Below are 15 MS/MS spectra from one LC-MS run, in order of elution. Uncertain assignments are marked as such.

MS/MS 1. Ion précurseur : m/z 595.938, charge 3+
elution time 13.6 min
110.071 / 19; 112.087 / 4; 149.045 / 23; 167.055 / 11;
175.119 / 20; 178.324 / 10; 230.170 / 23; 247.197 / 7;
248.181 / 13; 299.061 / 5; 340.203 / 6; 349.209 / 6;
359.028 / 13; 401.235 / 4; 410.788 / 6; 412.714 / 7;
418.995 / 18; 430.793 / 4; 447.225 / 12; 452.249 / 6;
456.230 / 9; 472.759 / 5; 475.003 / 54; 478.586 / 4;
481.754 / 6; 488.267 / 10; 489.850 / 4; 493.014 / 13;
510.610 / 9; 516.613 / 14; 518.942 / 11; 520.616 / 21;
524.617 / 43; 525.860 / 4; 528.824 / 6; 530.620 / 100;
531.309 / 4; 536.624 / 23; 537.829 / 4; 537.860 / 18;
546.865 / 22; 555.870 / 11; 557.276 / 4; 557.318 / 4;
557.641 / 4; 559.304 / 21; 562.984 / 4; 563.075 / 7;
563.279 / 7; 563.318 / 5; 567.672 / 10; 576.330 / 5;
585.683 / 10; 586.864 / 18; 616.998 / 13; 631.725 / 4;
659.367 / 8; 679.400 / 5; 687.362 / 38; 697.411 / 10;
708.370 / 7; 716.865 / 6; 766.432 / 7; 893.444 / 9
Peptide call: [+229.1629]-GNSAQHS[+79.9663]PS[+79.9663]SLRR, low, 50%; else [+229.1629]-GNSAQHS[+79.9663]PSS[+79.9663]LRR, low, 50%
Positional isomers that this scan does not fully resolve.
Observed mass: 1784.792 Da
Assignments for the leading candidate: b(5) = 687.362; cleaved tag = 230.170; b(4) = 559.304; y(1) = 175.119; H immonium = 110.071; b(7)-H3PO4++ = 447.225; y(6)-H3PO4 = 697.411; b(3) = 488.267; b(7)-H3PO4 = 893.444; a(5) = 659.367; b(6)++ = 412.714; parent-H3PO4+++ = 563.279; y(6)-H3PO4++ = 349.209; b(2) = 401.235; a(4) = 531.309; R-NH3 immonium = 112.087

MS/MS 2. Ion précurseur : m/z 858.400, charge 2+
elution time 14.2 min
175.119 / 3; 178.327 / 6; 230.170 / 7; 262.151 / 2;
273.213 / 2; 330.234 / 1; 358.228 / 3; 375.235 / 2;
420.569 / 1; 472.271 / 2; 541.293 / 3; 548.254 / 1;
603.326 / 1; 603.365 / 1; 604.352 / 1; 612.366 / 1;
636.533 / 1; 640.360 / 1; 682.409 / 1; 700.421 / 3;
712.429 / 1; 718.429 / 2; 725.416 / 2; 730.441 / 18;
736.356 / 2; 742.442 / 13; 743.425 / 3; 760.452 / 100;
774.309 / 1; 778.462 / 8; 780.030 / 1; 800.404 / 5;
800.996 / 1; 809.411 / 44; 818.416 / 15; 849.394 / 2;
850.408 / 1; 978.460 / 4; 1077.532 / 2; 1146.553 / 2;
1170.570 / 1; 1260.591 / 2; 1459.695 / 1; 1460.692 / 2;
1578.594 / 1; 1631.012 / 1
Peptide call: [+229.1629]-QNS[+79.9663]VQNSGGSVSSR, high, 99%
Elemental formula: C61[13C]4H112N22[15N]O29P
Calculated mass: 1714.7838 Da
Intensity explained: 30%
Observed mass: 1714.785 Da
Assignments: parent-H3PO4++ = 809.411; cleaved tag = 230.170; y(10) = 978.460; b(3)-H3PO4 = 541.293; y(1) = 175.119; b(1) = 358.228; y(11) = 1077.532; y(13)-H3PO4 = 1260.591; b(2) = 472.271; parent-H2O++ = 849.394; y(8) = 736.356; y(12)-H3PO4 = 1146.553; y(2) = 262.151; y(9) = 850.408; a(1) = 330.234; b(10)-H3PO4 = 1170.570; b(4)-H3PO4 = 640.360

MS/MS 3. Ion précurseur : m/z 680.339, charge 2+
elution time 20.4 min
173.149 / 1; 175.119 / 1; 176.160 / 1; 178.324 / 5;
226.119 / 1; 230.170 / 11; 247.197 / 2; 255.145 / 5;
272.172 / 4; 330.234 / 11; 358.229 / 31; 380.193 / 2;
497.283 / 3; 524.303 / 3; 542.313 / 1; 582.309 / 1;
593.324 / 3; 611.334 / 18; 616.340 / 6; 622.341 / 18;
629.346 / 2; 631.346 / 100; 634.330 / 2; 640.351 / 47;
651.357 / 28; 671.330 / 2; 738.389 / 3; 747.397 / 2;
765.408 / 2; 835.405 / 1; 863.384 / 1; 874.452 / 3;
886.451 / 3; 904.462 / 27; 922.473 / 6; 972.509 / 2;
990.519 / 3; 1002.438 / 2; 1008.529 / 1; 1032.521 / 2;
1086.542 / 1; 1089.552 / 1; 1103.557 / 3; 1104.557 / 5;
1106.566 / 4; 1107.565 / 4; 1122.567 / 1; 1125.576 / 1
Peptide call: [+229.1629]-QPSS[+79.9663]PGPQPR, medium, 80%; else [+229.1629]-QPS[+79.9663]SPGPQPR, very low, 20%
Positional isomers that this scan does not fully resolve.
Observed mass: 1358.663 Da
Assignments for the leading candidate: parent-H3PO4++ = 631.346; b(1) = 358.229; y(6) = 651.357; y(9)-H3PO4 = 904.462; b(4)-H3PO4 = 611.334; cleaved tag = 230.170; a(1) = 330.234; y(2)-NH3 = 255.145; y(2) = 272.172; b(8)-H3PO4 = 990.519; y(4) = 497.283; b(3)-H2O = 524.303; y(9) = 1002.438; parent-H2O++ = 671.330; PGPQ internal = 380.193; b(6)-H3PO4 = 765.408; y(6)-NH3 = 634.330; PQ internal = 226.119; y(1) = 175.119; b(6) = 863.384; b(3) = 542.313

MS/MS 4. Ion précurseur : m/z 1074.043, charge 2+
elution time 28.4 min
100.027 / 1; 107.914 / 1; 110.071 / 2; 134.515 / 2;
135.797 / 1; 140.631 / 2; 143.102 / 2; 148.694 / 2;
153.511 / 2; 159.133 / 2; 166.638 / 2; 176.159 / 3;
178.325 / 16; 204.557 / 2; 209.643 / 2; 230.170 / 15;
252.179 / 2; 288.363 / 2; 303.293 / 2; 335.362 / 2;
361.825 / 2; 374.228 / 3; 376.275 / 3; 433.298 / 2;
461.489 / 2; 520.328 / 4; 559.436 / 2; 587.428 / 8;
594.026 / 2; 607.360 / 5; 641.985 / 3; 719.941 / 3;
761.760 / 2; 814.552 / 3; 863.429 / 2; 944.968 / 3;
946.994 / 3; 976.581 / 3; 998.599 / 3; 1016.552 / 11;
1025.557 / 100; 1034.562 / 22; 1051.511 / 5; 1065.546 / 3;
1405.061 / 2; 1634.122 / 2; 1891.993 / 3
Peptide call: [+229.1629]-K[+229.1629]LNS[+79.9663]DEEGESSGK[+229.1629], fairly high, 90%
Elemental formula: C78[13C]12H151N19[15N]3O35P
Calculated mass: 2146.0763 Da
Intensity explained: 19%
Observed mass: 2146.071 Da
Assignments: cleaved tag = 230.170; b(1) = 587.428; y(4) = 607.360; y(8) = 1051.511; y(3) = 520.328; b(5)-H3PO4 = 998.599; b(3) = 814.552; y(1) = 376.275; y(2) = 433.298; a(1) = 559.436

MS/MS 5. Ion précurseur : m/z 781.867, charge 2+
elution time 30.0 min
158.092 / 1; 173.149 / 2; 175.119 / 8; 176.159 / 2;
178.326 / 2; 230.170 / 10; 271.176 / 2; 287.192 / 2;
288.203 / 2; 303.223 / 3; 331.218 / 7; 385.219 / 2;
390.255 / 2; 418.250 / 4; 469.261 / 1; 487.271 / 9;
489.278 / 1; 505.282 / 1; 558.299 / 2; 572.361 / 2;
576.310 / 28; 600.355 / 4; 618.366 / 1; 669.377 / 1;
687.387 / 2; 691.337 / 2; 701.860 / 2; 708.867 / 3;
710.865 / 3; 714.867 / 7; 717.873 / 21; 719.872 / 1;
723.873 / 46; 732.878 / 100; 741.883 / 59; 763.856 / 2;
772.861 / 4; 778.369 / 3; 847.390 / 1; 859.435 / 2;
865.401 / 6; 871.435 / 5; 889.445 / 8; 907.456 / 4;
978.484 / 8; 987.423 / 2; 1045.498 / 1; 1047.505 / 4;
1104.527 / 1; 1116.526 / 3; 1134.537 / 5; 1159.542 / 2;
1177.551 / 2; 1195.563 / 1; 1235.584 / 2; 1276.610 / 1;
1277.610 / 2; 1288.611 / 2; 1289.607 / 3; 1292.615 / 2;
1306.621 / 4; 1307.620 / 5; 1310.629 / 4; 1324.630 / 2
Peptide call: [+229.1629]-TSS[+79.9663]LSSDSSNLR, fairly high, 85%; else [+229.1629]-TSSLS[+79.9663]SDSSNLR, very low, 15%
Positional isomers that this scan does not fully resolve.
Elemental formula: C56[13C]4H105N17[15N]O28P
Calculated mass: 1561.7188 Da
Intensity explained: 53%
Observed mass: 1561.719 Da
Assignments for the leading candidate: parent-H3PO4++ = 732.878; y(5) = 576.310; cleaved tag = 230.170; b(3)-H3PO4 = 487.271; b(7)-H3PO4 = 889.445; y(1) = 175.119; y(9) = 978.484; b(1) = 331.218; y(8) = 865.401; y(11)-H3PO4 = 1134.537; parent-H2O++ = 772.861; b(4)-H3PO4 = 600.355; y(10)-H3PO4 = 1047.505; b(2) = 418.250; a(1) = 303.223; y(7) = 778.369; b(10)-H3PO4 = 1177.551; b(7) = 987.423; y(2) = 288.203; y(5)-H2O = 558.299; y(3)-NH3 = 385.219; b(5)-H3PO4 = 687.387; y(2)-NH3 = 271.176; y(6) = 691.337; a(2) = 390.255; y(1)-NH3 = 158.092; y(4) = 489.278; y(8)-H2O = 847.390

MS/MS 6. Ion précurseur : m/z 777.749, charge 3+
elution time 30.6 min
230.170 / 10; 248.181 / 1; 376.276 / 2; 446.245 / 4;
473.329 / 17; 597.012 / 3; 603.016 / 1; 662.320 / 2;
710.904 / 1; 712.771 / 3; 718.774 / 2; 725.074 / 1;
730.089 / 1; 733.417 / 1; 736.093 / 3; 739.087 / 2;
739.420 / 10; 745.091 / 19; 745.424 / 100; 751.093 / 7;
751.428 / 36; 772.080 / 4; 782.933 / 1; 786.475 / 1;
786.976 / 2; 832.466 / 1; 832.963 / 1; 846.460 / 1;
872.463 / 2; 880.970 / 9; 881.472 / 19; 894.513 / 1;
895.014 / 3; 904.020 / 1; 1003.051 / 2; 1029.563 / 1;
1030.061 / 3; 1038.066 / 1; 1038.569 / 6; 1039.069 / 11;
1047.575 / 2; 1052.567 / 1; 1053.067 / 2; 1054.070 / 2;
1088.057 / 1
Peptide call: [+229.1629]-TDSEK[+229.1629]PFRGSQS[+79.9663]PK[+229.1629], fairly high, 85%
Elemental formula: C90[13C]12H167N23[15N]3O33P
Calculated mass: 2330.2240 Da
Intensity explained: 25%
Observed mass: 2330.225 Da
Assignments: parent-H3PO4+++ = 745.091; y(2) = 473.329; cleaved tag = 230.170; b(12)-H3PO4++ = 880.970; parent-NH3+++ = 772.080; b(2) = 446.245; y(12)-H3PO4++ iso1 = 895.014; y(1) = 376.276; b(4) = 662.320; y(10)-H3PO4++ iso1 = 786.976; y(12)-H3PO4++ = 894.513; y(10)-H3PO4++ = 786.475; b(11)++ = 846.460

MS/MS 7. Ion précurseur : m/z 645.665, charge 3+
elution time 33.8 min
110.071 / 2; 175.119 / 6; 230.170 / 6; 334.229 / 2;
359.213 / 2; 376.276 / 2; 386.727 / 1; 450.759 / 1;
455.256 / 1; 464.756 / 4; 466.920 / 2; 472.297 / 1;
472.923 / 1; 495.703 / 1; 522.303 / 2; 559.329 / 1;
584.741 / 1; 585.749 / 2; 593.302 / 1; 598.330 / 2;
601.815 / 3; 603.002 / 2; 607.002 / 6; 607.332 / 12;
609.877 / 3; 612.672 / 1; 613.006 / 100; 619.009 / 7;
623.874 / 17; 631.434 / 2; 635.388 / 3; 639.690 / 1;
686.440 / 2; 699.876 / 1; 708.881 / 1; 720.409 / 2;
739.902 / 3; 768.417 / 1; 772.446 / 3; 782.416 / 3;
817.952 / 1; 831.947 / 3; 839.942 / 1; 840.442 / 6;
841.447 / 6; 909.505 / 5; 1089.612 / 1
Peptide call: [+229.1629]-ELSS[+79.9663]GSRHHITFVR, low, 60%; else [+229.1629]-ELSSGS[+79.9663]RHHITFVR, very low, 30%
Positional isomers that this scan does not fully resolve.
Observed mass: 1933.973 Da
Assignments for the leading candidate: parent-H3PO4+++ = 613.006; cleaved tag = 230.170; y(1) = 175.119; y(7) = 909.505; b(7)-H3PO4++ = 464.756; y(6) = 772.446; b(12)-H3PO4++ = 782.416; b(13)-H3PO4++ = 831.947; b(9)-H3PO4++ = 601.815; y(13)-H3PO4++ = 739.902; y(5) = 635.388; b(1) = 359.213; y(4) = 522.303; H immonium = 110.071; y(7)++ = 455.256; y(6)++ = 386.727; b(2) = 472.297; b(11)-H3PO4++ = 708.881; b(3) = 559.329

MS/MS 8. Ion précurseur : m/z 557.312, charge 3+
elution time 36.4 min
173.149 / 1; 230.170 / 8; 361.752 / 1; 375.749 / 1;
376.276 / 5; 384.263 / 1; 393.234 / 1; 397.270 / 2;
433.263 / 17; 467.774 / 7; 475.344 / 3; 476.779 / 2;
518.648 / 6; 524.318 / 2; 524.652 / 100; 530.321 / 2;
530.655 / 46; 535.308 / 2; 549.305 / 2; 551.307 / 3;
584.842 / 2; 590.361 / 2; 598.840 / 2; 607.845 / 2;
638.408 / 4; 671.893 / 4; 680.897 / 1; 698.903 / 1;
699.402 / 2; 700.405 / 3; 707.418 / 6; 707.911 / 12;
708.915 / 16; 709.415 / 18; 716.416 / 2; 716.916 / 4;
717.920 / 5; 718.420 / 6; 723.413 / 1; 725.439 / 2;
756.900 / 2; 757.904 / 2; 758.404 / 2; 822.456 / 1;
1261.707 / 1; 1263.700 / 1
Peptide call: [+229.1629]-YK[+229.1629]DS[+79.9663]YVK[+229.1629], high, 99%
Elemental formula: C66[13C]12H124N12[15N]3O22P
Calculated mass: 1668.9097 Da
Intensity explained: 50%
Observed mass: 1668.914 Da
Assignments: parent-H3PO4+++ = 524.652; b(3)++ = 433.263; cleaved tag = 230.170; b(4)-H3PO4++ = 467.774; y(1) = 376.276; y(3) = 638.408; parent-H2O+++ = 551.307; y(2) = 475.344; b(5)-H3PO4++ = 549.305; b(6)-H3PO4++ = 598.840; y(6)-H3PO4++ = 590.361; b(1) = 393.234; y(5)-H3PO4 = 822.456; b(2)++ = 375.749

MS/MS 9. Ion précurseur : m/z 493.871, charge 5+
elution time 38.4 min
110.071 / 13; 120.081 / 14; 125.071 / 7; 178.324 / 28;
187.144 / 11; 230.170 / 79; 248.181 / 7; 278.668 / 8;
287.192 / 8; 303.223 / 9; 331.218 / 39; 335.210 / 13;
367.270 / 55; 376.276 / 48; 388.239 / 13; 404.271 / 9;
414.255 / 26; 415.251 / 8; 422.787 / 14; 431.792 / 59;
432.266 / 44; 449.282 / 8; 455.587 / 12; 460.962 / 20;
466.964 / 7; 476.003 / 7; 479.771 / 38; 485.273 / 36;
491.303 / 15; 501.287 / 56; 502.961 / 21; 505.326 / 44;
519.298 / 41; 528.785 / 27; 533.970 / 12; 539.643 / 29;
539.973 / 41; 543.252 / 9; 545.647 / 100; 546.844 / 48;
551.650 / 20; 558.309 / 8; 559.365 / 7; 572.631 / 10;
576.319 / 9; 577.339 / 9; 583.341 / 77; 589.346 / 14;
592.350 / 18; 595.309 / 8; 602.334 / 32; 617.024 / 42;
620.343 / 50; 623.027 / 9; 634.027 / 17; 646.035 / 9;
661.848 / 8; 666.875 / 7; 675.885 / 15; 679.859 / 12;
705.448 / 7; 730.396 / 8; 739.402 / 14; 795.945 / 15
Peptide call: [+229.1629]-TTSTLQREET[+79.9663]FEK[+229.1629]K[+229.1629], high, 99%
Elemental formula: C96[13C]12H181N23[15N]3O36P
Calculated mass: 2464.3183 Da
Intensity explained: 49%
Observed mass: 2464.319 Da
Assignments: cleaved tag = 230.170; y(3)++ = 431.792; b(3)-H2O = 501.287; y(2)++ = 367.270; b(4) = 620.343; y(1) = 376.276; y(5)-H3PO4++ = 546.844; y(4)++ = 505.326; b(2) = 432.266; b(3) = 519.298; b(1) = 331.218; b(4)-H2O = 602.334; b(2)-H2O = 414.255; a(4) = 592.350; y(7)-H3PO4++ = 675.885; a(3) = 491.303; y(3)-H2O++ = 422.787; F immonium = 120.081; b(10)-H3PO4++ = 679.859; a(1) = 303.223; a(2) = 404.271; QREE internal = 543.252

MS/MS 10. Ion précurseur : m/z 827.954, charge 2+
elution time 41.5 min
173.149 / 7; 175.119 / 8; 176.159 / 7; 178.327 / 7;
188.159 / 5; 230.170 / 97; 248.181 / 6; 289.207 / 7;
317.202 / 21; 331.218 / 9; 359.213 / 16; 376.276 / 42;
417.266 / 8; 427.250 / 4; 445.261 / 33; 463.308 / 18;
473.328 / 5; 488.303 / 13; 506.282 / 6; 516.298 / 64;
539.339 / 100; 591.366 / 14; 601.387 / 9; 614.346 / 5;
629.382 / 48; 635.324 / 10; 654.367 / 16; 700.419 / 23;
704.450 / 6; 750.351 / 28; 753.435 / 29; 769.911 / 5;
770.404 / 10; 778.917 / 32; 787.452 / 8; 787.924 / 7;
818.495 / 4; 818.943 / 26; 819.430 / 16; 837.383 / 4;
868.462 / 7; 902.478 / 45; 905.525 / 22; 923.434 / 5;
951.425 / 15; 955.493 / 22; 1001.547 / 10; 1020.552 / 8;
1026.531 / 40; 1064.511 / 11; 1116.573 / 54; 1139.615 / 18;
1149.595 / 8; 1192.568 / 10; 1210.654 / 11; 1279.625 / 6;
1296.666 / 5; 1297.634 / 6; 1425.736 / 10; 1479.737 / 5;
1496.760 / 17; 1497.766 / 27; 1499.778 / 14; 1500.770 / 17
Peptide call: [+229.1629]-SQAIASDVDYK[+229.1629], high, 99%
Elemental formula: C67[13C]8H121N15[15N]2O24
Calculated mass: 1653.8979 Da
Intensity explained: 62%
Observed mass: 1653.893 Da
Assignments: y(2) = 539.339; cleaved tag = 230.170; b(3) = 516.298; b(9) = 1116.573; b(4) = 629.382; b(7) = 902.478; y(1) = 376.276; y(7) = 1026.531; b(2) = 445.261; y(4) = 753.435; b(5) = 700.419; y(6) = 955.493; b(1) = 317.202; y(8) = 1139.615; y(3) = 654.367; a(3) = 488.303; y(9) = 1210.654; b(8) = 1001.547; a(4) = 601.387; a(2) = 417.266; b(6) = 787.452; y(5) = 868.462; a(1) = 289.207; b(2)-H2O = 427.250

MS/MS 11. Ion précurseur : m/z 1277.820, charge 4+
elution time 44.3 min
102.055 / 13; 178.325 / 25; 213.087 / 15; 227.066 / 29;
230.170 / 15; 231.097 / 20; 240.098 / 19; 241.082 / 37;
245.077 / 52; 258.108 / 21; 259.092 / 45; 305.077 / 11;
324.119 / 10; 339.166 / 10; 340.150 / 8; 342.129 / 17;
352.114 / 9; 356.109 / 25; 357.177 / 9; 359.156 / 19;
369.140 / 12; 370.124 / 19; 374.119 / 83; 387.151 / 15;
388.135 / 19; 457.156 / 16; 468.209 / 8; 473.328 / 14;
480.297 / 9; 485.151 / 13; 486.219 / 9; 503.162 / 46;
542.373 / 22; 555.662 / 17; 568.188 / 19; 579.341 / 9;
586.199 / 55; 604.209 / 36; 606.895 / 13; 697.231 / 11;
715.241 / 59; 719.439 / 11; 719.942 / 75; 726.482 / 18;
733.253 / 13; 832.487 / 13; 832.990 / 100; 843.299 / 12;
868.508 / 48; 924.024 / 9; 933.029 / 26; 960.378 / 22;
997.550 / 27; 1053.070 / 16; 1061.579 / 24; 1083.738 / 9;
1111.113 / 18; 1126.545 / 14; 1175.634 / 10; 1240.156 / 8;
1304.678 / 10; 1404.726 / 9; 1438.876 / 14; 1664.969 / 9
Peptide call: [+42.0106]-M[+15.9949]SDEETEQVEEQYEEEEEAQEEEVQEEAPEPEEK[+229.1629]PRPK[+229.1629], fairly high, 90%
Elemental formula: C207[13C]8H329N49[15N]2O90S
Calculated mass: 5107.2665 Da
Intensity explained: 59%
Observed mass: 5107.251 Da
Assignments: y(10)++ = 832.990; DEE internal = 374.119; y(8)++ = 719.942; b(5)-CH4SO = 586.199; y(11)++ = 868.508; y(13)++ = 997.550; y(12)++ = 933.029; DEE-H2O internal = 356.109; y(14)++ = 1061.579; y(5)++ = 542.373; TEQ internal = 359.156; EEE internal = 388.135; EEE-H2O internal = 370.124; y(4) = 726.482; y(15)++ = 1111.113; y(10)+++ = 555.662; b(4)-CH4SO = 457.156; y(14)-NH3++ = 1053.070; b(2)-CH4SO = 213.087; cleaved tag = 230.170; EEQ internal = 387.151; y(2) = 473.328; y(8) = 1438.876; E immonium = 102.055; y(6)++ = 606.895; EEQ-H2O internal = 369.140; y(18)++ = 1304.678; EQV-H2O internal = 339.166; y(16)++ = 1175.634; EQV internal = 357.177; y(12)-H2O++ = 924.024; y(8)+++ = 480.297; y(10) = 1664.969; y(11)+++ = 579.341; y(5) = 1083.738; EQVE internal = 486.219; y(17)++ = 1240.156

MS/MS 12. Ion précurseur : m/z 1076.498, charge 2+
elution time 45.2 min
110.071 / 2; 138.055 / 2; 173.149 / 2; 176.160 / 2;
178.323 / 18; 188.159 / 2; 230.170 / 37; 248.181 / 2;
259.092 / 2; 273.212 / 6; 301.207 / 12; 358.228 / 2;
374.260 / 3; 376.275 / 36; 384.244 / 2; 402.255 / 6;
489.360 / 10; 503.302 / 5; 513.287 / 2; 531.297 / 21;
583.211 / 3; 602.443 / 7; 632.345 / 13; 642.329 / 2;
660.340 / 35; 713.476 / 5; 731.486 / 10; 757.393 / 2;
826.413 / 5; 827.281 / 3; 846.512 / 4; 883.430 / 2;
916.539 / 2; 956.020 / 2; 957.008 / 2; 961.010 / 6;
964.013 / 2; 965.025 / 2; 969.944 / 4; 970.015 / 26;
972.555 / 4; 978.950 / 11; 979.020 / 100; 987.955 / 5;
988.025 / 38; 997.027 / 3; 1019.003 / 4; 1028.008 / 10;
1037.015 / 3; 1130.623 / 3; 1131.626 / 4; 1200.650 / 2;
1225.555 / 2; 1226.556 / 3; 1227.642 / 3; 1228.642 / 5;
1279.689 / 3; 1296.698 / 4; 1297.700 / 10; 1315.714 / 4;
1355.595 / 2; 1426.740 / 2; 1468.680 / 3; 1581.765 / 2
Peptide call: [+229.1629]-ATEEPS[+79.9663]GTGS[+79.9663]DELIK[+229.1629], medium, 75%; else [+229.1629]-ATEEPS[+79.9663]GT[+79.9663]GSDELIK[+229.1629], very low, 20%
Positional isomers that this scan does not fully resolve.
Observed mass: 2150.981 Da
Assignments for the leading candidate: cleaved tag = 230.170; y(1) = 376.275; b(4) = 660.340; b(3) = 531.297; a(4) = 632.345; b(1) = 301.207; y(4) = 731.486; y(2) = 489.360; y(3) = 602.443; b(2) = 402.255; a(1) = 273.212; a(3) = 503.302; b(6)-H3PO4 = 826.413; y(4)-H2O = 713.476; y(5) = 846.512; y(7)-H3PO4 = 972.555; a(2) = 374.260; y(9)-H3PO4 = 1130.623; b(7)-H3PO4 = 883.430; b(4)-H2O = 642.329; b(3)-H2O = 513.287; b(2)-H2O = 384.244; b(5) = 757.393

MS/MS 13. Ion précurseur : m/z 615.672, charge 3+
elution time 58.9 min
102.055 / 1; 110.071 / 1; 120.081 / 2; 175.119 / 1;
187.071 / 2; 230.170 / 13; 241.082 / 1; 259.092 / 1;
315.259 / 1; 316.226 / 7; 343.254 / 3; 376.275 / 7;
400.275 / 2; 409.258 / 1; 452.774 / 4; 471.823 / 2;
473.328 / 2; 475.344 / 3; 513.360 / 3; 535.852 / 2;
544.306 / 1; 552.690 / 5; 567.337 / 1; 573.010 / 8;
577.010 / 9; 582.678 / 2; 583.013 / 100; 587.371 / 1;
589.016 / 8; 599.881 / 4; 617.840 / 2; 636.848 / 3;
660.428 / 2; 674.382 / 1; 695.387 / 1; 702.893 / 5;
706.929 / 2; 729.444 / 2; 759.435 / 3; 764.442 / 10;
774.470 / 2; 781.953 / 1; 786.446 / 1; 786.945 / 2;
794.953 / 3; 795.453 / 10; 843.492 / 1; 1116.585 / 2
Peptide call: [+229.1629]-IGLFNS[+79.9663]SADRVK[+229.1629], fairly high, 95%; else [+229.1629]-IGLFNSS[+79.9663]ADRVK[+229.1629], very low, 5%
Positional isomers that this scan does not fully resolve.
Elemental formula: C73[13C]8H136N19[15N]2O25P
Calculated mass: 1843.9963 Da
Intensity explained: 67%
Observed mass: 1843.994 Da
Assignments for the leading candidate: parent-H3PO4+++ = 583.013; cleaved tag = 230.170; y(3)++ = 316.226; y(1) = 376.275; y(11)-H3PO4++ = 702.893; y(6)++ = 452.774; b(1) = 343.254; y(2) = 475.344; b(3) = 513.360; b(10)-H3PO4++ = 636.848; b(5) = 774.470; AD internal = 187.071; b(9)-H3PO4 = 1116.585; b(4) = 660.428; F immonium = 120.081; b(2) = 400.275; y(9)-H3PO4++ = 617.840; y(4)-NH3 = 729.444; a(1) = 315.259; y(5)++ = 409.258; b(6)-H3PO4 = 843.492; y(10)-H3PO4++ = 674.382; y(8)-H3PO4++ = 544.306

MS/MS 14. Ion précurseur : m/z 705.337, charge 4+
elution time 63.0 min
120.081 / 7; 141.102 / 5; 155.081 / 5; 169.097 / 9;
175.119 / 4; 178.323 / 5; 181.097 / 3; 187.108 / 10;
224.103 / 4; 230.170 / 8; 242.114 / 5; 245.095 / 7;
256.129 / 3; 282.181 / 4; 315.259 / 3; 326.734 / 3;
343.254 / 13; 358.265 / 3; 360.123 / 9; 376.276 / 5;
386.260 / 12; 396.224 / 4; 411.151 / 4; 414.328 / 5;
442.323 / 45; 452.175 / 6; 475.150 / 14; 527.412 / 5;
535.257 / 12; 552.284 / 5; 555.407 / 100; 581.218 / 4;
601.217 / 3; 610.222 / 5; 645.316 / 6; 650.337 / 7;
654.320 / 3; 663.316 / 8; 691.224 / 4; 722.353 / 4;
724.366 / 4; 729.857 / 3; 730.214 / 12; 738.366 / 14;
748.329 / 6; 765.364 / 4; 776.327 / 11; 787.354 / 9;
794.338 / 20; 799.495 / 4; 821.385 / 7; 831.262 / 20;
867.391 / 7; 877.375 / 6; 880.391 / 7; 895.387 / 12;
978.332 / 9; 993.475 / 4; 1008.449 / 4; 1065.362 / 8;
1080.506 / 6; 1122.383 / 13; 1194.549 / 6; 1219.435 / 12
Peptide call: [+229.1629]-LVLPM[+15.9949]DDSEPALNSLDDTRHS[+79.9663]PA, fairly high, 90%; else [+229.1629]-LVLPM[+15.9949]DDSEPALNSLDDT[+79.9663]RHSPA, very low, 5%
Positional isomers that this scan does not fully resolve.
Elemental formula: C113[13C]4H190N30[15N]O45PS
Calculated mass: 2817.3095 Da
Intensity explained: 55%
Observed mass: 2817.319 Da
Assignments for the leading candidate: b(3) = 555.407; b(2) = 442.323; y(14)-H3PO4++ = 738.366; PM[+15.9949]DD internal = 475.150; b(1) = 343.254; y(16)++ = 895.387; y(2) = 187.108; y(14)++ = 787.354; PM[+15.9949]D internal = 360.123; y(2)-H2O = 169.097; cleaved tag = 230.170; y(8)-H3PO4 = 880.391; PM[+15.9949] internal = 245.095; y(6)-H3PO4 = 650.337; y(11)-H3PO4 = 1194.549; y(10)-H3PO4 = 1080.506; a(3) = 527.412; a(2) = 414.328; PAL internal = 282.181; b(5) = 799.495; y(7)-H3PO4 = 765.364; PM[+15.9949]DDSE internal = 691.224; PALN internal = 396.224; y(9)-H3PO4 = 993.475; a(1) = 315.259; y(12)-H3PO4++ = 654.320; y(3)-H3PO4 = 256.129

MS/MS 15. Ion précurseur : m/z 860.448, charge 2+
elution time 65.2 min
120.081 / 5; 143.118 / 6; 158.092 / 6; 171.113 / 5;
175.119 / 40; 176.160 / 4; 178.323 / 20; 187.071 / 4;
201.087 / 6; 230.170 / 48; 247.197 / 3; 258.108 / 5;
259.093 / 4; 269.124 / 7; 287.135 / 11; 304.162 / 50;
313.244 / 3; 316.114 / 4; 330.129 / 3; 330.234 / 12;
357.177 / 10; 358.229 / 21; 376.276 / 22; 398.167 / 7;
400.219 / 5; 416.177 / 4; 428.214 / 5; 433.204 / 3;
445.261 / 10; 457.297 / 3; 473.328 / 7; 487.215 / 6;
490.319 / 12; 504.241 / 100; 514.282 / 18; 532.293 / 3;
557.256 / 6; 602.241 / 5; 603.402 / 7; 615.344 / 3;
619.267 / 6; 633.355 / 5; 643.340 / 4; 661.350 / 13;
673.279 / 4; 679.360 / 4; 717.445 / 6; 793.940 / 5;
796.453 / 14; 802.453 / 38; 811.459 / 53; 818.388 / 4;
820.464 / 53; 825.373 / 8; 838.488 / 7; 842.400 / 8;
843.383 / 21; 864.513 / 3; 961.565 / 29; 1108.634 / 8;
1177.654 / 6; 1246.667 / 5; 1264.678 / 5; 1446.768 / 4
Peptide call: [+229.1629]-QSS[+79.9663]FPFNLNK[+229.1629], high, 99%
Elemental formula: C70[13C]8H121N16[15N]2O23P
Calculated mass: 1718.8799 Da
Intensity explained: 34%
Observed mass: 1718.881 Da
Assignments: parent-H3PO4++ = 811.459; cleaved tag = 230.170; y(6) = 961.565; y(1) = 376.276; b(1) = 358.229; b(3)-H3PO4 = 514.282; b(4)-H3PO4 = 661.350; a(1) = 330.234; y(2) = 490.319; b(2) = 445.261; y(7) = 1108.634; y(3) = 603.402; y(4) = 717.445; y(8)-H3PO4 = 1177.654; F immonium = 120.081; y(9)-H3PO4 = 1264.678; y(5) = 864.513

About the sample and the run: The sample comes from Mus musculus. Conditions of this sample: strain: C57BL/6J; material: quadriceps muscle; extract: TiO2 phosphopeptide enrichment (acetyl-lysine flow-through); sex: male; mixed groups: young, aged, aged + Corylin, pooled reference. The proteins had been digested by trypsin. Acquired on Orbitrap Fusion Lumos.